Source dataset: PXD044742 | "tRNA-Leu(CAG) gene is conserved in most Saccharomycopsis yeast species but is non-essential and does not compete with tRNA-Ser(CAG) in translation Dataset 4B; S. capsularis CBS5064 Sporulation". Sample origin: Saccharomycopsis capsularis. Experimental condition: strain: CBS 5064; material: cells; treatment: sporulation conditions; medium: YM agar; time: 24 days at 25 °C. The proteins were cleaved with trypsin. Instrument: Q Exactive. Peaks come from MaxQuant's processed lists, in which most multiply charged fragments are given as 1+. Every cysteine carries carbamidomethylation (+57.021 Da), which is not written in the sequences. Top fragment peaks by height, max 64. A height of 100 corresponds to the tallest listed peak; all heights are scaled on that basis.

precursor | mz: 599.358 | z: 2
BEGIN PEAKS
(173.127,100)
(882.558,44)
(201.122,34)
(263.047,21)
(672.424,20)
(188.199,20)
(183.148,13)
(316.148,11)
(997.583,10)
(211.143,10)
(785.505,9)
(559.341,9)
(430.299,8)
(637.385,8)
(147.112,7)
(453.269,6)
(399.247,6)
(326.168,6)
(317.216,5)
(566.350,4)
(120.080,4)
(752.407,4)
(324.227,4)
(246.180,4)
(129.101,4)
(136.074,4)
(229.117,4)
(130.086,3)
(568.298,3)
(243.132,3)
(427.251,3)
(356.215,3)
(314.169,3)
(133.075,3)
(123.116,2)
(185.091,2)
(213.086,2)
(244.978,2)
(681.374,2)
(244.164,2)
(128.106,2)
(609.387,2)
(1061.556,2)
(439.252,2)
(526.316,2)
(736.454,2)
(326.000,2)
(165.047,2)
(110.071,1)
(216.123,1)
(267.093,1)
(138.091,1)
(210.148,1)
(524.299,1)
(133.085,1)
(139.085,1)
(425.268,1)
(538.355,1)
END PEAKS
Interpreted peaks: 147.112 is y1 +K, 246.180 is y2 +V, 317.216 is y3 +A, 430.299 is y4 +L, 559.341 is y5 +E, 672.424 is y6 +L, 785.505 is y7 +L, 882.558 is y8 +P, 997.583 is y9 +D, 201.122 is b2 +SL, 316.148 is b3 +D, 129.101 is y1-H2O, 130.086 is y1-NH3, 173.127 is a2, 183.148 is int. PL-CO, 185.091 is int. DP-CO, 211.143 is int. PL, 213.086 is int. DP, 229.117 is int. LD, 243.132 is int. LE, 314.169 is int. ELA, 324.227 is int. PLL, 326.168 is int. LDP, 356.215 is int. LLE, 427.251 is int. LELA, 439.252 is int. LDPL, 453.269 is int. PLLE, 566.350 is int. PLLEL, 637.385 is int. PLLELA
Peptide call: SLDPLLELAVK
P(correct): 0.99
Formula: C55H96N12O17; Calculated mass: 1196.7016 Da; Neutral mass: 1196.701 Da; Residues whose order the peaks leave open: S1-L2